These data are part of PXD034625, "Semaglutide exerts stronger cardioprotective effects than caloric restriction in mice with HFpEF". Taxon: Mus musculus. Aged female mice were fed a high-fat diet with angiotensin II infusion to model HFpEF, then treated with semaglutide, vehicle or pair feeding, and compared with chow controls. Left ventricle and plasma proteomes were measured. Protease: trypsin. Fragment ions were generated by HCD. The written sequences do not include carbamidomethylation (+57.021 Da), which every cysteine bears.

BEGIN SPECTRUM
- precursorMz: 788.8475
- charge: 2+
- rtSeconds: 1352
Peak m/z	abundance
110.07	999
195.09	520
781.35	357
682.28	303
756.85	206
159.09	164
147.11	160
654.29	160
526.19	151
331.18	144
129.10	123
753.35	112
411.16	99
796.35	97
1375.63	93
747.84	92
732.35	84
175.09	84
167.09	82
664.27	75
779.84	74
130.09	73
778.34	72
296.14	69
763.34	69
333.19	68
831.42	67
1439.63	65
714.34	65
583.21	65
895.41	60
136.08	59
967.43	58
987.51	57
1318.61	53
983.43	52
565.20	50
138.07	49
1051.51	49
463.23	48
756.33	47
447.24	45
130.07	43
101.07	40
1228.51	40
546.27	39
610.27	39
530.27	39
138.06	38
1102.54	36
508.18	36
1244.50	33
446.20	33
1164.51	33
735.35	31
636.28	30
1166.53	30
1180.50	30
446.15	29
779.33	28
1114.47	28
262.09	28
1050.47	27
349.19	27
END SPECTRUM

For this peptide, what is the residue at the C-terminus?
Lysine, symbol K.

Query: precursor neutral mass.
The m/z less the proton mass (1.00728), all multiplied by 2, is 1575.680 Da.

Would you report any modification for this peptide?
Yes. Reportable: dioxidation on M10.

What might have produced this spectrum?
HGTDDGVVWM[+31.9898]NWK
Reliability: 90%

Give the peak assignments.
110.07 immonium H, 195.09 b2, 781.35 b8, 682.28 b7, 159.09 immonium W, 147.11 y1, 654.29 a7, 526.19 b5, 129.10 y1-H2O, 753.35 a8, 411.16 b4, 796.35 y5, 167.09 a2, 664.27 b7-H2O, 779.84 parent-H2O(2+), 130.09 y1-NH3, 296.14 b3, 763.34 b8-H2O, 333.19 y2, 1439.63 y12, 583.21 b6, 895.41 y6, 967.43 b9, 565.20 b6-H2O, 1051.51 y8, 447.24 y3, 610.27 y4, 508.18 b5-H2O, 1244.50 b11, 1166.53 y9

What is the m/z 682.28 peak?
Peak at m/z 682.28, assigned b7: the first 7 residues (HGTDDGV), charge 1+.

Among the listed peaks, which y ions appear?
y1, y2, y3, y4, y5, y6, y8, y9 and y12.

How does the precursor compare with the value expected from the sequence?
From the calculated m/z, 788.8461, an error of +1.8 ppm follows.

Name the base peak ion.
For m/z 110.07, the assignment is immonium H: the immonium ion of histidine.